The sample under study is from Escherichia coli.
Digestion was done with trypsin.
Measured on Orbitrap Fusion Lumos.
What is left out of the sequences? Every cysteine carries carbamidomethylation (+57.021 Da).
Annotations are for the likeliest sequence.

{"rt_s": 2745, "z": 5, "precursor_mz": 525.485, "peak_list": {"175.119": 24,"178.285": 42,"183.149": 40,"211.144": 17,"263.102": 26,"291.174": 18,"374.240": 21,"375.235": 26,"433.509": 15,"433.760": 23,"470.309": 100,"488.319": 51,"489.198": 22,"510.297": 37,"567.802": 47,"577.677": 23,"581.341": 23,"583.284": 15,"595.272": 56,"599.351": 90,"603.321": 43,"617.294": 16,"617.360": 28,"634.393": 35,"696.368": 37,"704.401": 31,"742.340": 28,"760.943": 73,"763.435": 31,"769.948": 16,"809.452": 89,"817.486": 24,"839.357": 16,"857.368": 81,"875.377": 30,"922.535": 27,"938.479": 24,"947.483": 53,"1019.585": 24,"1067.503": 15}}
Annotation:
175.119,y1+ +R
375.235,y3+ +TV
488.319,y4+ +L
617.360,y5+ +E
769.948,y13++
875.377,b7+
947.483,b16++
470.309,y4-H2O+
599.351,y5-H2O+
704.401,y12-H2O++
760.943,y13-H2O++
817.486,y14-H2O++
595.272,b5-H2O+
742.340,b6-H2O+
857.368,b7-H2O+
1067.503,b9-H2O+
938.479,b16-H2O++
183.149,int(PI-CO)
211.144,int(PI)
263.102,int(FD)
489.198,int(PEFD)
Possible identities: {"EEKPEFDPILLRPVDDLELTVR": "probable"}
Molecular formula: C118H191N29O38; Calculated mass: 2622.3905 Da; Cleavages seen: 7 of 21; Protein: DNA-directed RNA polymerase subunit alpha (rpoA, P0A7Z6); Residues: 244-265; Taxon: Escherichia coli; Order not shown by the fragments: E1-D7, P8-I9, L10-D16, T20-V21